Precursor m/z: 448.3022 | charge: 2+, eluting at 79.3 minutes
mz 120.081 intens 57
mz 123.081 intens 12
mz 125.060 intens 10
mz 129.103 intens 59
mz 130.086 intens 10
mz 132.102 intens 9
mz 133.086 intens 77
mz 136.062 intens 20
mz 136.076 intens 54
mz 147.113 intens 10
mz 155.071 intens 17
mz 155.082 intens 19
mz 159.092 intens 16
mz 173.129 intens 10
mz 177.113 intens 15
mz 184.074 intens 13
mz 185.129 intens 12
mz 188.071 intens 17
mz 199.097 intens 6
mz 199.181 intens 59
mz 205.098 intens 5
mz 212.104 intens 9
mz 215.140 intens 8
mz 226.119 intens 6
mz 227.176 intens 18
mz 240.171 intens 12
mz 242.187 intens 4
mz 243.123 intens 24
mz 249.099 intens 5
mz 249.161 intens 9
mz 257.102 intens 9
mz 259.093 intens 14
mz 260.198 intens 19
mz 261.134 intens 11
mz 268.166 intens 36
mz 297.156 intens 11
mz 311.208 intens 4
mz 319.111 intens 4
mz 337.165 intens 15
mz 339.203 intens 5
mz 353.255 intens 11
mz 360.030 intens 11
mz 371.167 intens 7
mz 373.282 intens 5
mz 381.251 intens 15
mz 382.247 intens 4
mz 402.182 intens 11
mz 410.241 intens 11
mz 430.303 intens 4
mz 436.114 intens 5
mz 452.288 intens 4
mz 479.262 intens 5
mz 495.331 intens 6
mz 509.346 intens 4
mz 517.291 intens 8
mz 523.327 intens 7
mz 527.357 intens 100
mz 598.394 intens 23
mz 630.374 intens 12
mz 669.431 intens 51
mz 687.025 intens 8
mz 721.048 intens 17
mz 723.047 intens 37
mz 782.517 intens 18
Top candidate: ILAAPGILK
Chance of being right: 99%
Alternatives: none
Modified residues: none | Molecular formula: C43H78N10O10 | Calculated monoisotopic mass: 894.5902 Da | Mass error: -0.4 ppm | Source protein: Dual specificity protein phosphatase 22 (DUSP22, Q9NRW4) | Position in protein: 168-176 | Organism: Homo sapiens | Precursor neutral mass: 894.590 Da
Fragment ions: y1-H2O (129.103), y1-NH3 (130.086), y1 (147.113), a2 (199.181), int APG (226.119), b2 (227.176), y2-H2O (242.187), y2 (260.198), int PGI (268.166), int AAPG (297.156), int APGI (339.203), y3 (373.282), int PGIL (381.251), y4 (430.303), a6 (495.331), b6 (523.327), y5 (527.357), y6 (598.394), y7 (669.431), y8 (782.517)

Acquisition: Sample species: Homo sapiens. Sample conditions: material: lung tumor tissue; clinical group: non-small cell lung carcinoma; extract: MHC class I immunoprecipitation (W6/32), eluted peptides. Enzyme field: none; sample not digested. Data acquired on orbitrap.